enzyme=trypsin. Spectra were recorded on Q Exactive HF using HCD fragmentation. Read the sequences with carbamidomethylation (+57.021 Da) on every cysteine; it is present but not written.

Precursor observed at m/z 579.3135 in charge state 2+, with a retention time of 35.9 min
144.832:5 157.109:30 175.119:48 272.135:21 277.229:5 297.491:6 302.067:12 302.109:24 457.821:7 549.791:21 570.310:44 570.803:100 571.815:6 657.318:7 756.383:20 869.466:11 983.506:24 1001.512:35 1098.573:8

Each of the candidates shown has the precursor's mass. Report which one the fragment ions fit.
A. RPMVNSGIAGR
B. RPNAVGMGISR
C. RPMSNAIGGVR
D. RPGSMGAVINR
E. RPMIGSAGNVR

Choice D, RPGSMGAVINR.

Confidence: near certain
Peak identities: 157.109 y1-H2O, 175.119 y1, 272.135 y2-NH3, 570.310 p-H2O(2+), 570.803 p-NH3(2+), 657.318 b7, 756.383 b8, 869.466 b9, 983.506 b10, 1001.512 y10